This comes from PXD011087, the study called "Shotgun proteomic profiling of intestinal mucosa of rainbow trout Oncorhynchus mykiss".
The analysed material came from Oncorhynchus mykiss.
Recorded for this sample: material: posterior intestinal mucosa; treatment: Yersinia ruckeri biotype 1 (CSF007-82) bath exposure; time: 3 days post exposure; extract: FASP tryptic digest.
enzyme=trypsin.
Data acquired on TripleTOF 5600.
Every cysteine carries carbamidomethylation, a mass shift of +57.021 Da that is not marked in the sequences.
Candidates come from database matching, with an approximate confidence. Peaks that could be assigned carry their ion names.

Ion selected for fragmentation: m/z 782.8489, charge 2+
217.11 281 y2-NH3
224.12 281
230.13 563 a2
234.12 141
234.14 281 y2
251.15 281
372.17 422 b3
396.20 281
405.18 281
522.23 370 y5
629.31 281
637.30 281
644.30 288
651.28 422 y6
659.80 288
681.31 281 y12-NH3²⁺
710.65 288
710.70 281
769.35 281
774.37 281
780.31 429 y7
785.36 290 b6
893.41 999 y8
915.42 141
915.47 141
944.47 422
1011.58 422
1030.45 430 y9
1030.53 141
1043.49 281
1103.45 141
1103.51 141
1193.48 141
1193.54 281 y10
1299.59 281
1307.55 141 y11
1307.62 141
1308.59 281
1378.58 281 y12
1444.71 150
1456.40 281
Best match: WANYHLEEAGCSK
Estimated probability: 0.99
Elemental formula: C68H97N19O22S
Theoretical neutral mass: 1563.6776 Da
Precursor error: +3.6 ppm
Explained intensity: 45%
Cleavages seen: 9 of 12
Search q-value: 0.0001